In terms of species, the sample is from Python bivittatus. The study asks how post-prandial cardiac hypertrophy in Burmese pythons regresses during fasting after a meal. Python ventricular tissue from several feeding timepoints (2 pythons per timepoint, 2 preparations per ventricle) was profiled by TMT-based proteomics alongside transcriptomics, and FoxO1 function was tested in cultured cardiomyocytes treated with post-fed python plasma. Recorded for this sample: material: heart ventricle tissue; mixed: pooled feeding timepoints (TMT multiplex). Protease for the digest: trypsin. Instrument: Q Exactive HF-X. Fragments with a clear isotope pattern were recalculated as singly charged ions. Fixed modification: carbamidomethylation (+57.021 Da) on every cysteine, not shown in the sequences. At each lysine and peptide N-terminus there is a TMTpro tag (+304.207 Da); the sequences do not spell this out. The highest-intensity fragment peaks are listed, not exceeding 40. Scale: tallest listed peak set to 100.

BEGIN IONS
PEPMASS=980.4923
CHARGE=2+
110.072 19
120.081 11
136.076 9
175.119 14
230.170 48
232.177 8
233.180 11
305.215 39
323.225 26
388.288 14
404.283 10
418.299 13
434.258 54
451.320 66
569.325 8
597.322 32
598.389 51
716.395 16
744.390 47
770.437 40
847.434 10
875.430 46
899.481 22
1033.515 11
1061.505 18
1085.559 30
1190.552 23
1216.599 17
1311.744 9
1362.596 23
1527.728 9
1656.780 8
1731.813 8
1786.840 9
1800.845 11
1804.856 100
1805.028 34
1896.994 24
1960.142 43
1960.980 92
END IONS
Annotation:
ion	m/z
y1 +K	451.320
y2 +F	598.389
y4 +GD	770.437
y5 +E	899.481
y6 +W	1085.559
y7 +M	1216.599
b1 +E	434.258
b2 +Y	597.322
b3 +F	744.390
b4 +M	875.430
b5 +W	1061.505
b6 +E	1190.552
b8 +GD	1362.596
a2	569.325
a3	716.395
a4	847.434
a5	1033.515
imm(F)	120.081
imm(Y)	136.076
tag ion	305.215
Call: EYFMWEGDFK
Certainty: confident
Elemental formula: C81[13C]14H132N14[15N]4O24S
Matched intensity: 53%
Backbone bonds with an ion: 8 of 9
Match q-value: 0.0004
Protein: Elongation factor 1-gamma isoform X1 (EEF1G, A0A9F2R988)
Species: Python bivittatus
Neutral mass: 1958.970 Da
Residues the ladder does not order: G7-D8